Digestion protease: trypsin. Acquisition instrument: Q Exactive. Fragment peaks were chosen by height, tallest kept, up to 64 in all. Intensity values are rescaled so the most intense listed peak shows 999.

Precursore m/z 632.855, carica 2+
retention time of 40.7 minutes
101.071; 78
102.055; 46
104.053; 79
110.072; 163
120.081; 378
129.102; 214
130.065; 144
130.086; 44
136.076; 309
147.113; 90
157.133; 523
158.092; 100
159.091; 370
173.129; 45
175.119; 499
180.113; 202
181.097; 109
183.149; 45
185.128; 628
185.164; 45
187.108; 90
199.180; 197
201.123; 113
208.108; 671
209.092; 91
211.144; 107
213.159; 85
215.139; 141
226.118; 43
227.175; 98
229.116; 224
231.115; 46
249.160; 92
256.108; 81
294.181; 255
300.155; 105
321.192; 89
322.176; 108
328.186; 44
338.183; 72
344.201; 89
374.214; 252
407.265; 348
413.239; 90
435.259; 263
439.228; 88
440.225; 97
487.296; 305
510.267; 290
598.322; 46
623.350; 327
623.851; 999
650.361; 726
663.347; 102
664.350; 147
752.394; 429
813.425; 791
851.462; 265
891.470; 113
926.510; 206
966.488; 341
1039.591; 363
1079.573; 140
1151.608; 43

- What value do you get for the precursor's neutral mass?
  First m/z − 1.00728, then × 2: 1263.695 Da.

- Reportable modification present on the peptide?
  No modification to report.

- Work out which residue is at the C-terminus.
  Arginine, symbol R.

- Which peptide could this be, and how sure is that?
  QPLLYYLGAAR, probability 99%

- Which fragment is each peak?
  101.071 = a1; 136.076 = Y immonium; 158.092 = y1-NH3; 175.119 = y1; 183.149 = internal-PL-CO; 199.180 = internal-LL-CO; 208.108 = b2-H2O; 209.092 = b2-NH3; 211.144 = internal-PL; 226.118 = b2; 227.175 = internal-LL; 321.192 = b3-H2O; 322.176 = b3-NH3; 374.214 = y4; 435.259 = b4-NH3; 487.296 = y5; 598.322 = b5-NH3; 623.851 = prec-H2O²⁺; 650.361 = y6; 813.425 = y7; 926.510 = y8; 1039.591 = y9
Likely co-fragmented peptide: LALDVEIATYR (2+, m/z 632.35): 185.128 = b2; 338.183 = y2; 413.239 = b4; 439.228 = y3; 510.267 = y4; 623.350 = y5; 752.394 = y6; 851.462 = y7; 966.488 = y8; 1079.573 = y9